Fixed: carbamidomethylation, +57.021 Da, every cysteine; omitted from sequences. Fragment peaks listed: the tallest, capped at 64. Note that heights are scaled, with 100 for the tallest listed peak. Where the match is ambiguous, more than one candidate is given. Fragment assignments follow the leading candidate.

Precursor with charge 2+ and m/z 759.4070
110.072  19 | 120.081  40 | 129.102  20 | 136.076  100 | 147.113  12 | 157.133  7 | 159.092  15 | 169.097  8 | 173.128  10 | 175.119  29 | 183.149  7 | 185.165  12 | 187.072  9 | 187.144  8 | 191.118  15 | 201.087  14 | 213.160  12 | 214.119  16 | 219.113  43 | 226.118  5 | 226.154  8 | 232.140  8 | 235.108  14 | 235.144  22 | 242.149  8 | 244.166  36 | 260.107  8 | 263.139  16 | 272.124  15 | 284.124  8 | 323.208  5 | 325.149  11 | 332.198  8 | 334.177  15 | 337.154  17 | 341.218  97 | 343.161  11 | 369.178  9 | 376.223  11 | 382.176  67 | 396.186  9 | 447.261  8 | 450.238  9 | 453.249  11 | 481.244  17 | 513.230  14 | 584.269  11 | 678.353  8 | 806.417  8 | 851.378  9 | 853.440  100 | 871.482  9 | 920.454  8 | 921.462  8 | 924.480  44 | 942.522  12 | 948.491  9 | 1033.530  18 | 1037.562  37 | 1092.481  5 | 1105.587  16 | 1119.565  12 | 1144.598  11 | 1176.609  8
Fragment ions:
120.081 imm(F)
129.102 y1-18
136.076 imm(Y)
147.113 y1
169.097 internal AP
185.165 internal VL-28
187.072 internal GE
191.118 a2
213.160 internal VL
219.113 b2
226.118 internal QP
226.154 y2-18
235.108 internal AY
235.144 internal YV-28
244.166 y2
263.139 internal YV
284.124 internal PGE
323.208 y3-18
334.177 internal AYV
341.218 y3
376.223 internal YVL
382.176 b3
447.261 internal AYVL
453.249 a4
481.244 b4
513.230 internal PGETQ
853.440 y8
924.480 y9
948.491 b9
1037.562 y10
Putative peptide: FAYVLAPGETQPPK (prob. 0.99)
Modifications: none
Elemental formula: C72H108N16O20
Theoretical neutral mass: 1516.7926 Da
Error: +4.5 ppm
Bond coverage: 9 of 13
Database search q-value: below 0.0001
Species: Myxococcus xanthus
Neutral mass: 1516.799 Da
Order not fixed by the main ion series: F1-A2, P7-E9, T10-Q11

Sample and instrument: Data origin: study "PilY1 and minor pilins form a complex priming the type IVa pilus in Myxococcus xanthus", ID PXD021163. Organism(s): Myxococcus xanthus DK 1622. Recorded for this sample: strain: DK1622 derivative. Protein cleavage by trypsin. Acquisition was done on Q Exactive.